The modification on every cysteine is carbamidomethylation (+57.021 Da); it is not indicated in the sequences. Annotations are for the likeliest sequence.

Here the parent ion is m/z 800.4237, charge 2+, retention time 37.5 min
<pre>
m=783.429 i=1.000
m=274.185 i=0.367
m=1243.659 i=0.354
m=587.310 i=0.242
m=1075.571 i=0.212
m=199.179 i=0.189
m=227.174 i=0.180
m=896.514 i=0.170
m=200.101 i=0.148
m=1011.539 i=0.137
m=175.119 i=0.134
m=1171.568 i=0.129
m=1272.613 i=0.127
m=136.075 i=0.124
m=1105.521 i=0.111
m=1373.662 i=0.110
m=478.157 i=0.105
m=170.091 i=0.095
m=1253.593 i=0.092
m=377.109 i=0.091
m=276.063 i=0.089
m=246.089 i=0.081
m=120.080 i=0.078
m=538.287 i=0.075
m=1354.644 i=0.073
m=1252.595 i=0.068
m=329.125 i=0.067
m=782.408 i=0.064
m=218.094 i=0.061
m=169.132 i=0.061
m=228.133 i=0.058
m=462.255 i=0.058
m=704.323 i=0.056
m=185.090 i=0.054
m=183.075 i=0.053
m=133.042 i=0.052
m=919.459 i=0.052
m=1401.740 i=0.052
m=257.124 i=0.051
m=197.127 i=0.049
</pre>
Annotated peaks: 175.119 = y1 +R, 274.185 = y2 +V, 587.310 = y5 +PTD, 783.429 = y7 +PV, 896.514 = y8 +I, 1011.539 = y9 +D, 1171.568 = y10 +C, 1272.613 = y11 +T, 1373.662 = y12 +T, 227.174 = b2 +LL, 704.323 = b6, 199.179 = a2, 169.132 = internal PV-CO, 197.127 = internal PV, 276.063 = internal CD, 377.109 = internal TCD, 478.157 = internal TTCD, 133.042 = C(cam) immonium
Likeliest peptide: LLTTCDIPVPTDVR
Confidence in the match: secure
Close rivals: n/a
Formula: C69H118N18O23S; Monoisotopic mass: 1598.8338 Da; Precursor mass error: -0.6 ppm; Explained intensity: 61%; Bond coverage: 9 of 13; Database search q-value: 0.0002; Measured neutral mass: 1598.833 Da; Order taken from the database: P8-V9, P10-D12

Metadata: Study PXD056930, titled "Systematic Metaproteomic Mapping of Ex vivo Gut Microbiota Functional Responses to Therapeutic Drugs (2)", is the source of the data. Sample details: organism: human gut metagenome; material: feces (ex vivo cultured gut microbiota). The digesting enzyme was trypsin. MS instrument: Orbitrap Exploris 480 | fragmentation: HCD.